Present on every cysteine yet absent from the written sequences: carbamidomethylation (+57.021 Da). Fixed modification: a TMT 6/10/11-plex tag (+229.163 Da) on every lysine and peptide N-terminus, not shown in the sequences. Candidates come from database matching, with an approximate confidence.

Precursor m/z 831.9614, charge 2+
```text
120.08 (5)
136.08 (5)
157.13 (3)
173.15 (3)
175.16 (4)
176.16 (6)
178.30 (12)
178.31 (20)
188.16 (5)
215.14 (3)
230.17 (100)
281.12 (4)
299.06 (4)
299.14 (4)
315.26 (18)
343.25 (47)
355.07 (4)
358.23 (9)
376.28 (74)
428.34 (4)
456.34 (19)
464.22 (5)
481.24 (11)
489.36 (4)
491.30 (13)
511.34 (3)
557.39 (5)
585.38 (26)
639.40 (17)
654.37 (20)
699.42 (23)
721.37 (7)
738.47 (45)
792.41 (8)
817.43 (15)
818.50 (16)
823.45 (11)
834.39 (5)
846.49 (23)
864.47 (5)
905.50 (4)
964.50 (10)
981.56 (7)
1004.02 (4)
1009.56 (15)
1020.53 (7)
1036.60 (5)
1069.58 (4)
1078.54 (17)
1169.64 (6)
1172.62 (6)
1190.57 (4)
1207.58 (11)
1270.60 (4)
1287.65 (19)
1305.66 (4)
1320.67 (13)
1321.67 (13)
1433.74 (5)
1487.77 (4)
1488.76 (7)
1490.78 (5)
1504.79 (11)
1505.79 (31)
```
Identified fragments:
Imm-F 120.08
Imm-Y 136.08
whole tag 230.17
a1+ 315.26
b1+ 343.25
y1+ 376.28
a2+ 428.34
b2+ 456.34
y2+ 491.30
a3+ 557.39
b3+ 585.38
y3+ 654.37
b4+ 699.42
y4+ 817.43
a5+ 818.50
parent-NH3++ 823.45
b5+ 846.49
y5+ 964.50
a6+ 981.56
b6+ 1009.56
y6+ 1078.54
b7+ 1172.62
y7+ 1207.58
b8+ 1287.65
y8+ 1320.67
y8+ iso1 1321.67
Suggested sequence: LLENFYYDK (99%)
Calculated mass: 1661.9071 Da
Error: +0.7 ppm
Intensity explained: 64%
Backbone bonds with an ion: 8 of 8
Order not fixed by the main ion series: none

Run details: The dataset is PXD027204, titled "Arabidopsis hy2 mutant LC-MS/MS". Derived from Arabidopsis thaliana. Sample details: strain: Col-4; material: seedlings; genotype: wild type; medium: half-strength Murashige and Skoog, 1% sucrose, agar; fraction: 5. Proteolytic enzyme: trypsin. Spectra were acquired by HCD fragmentation; the instrument was Orbitrap Fusion Lumos.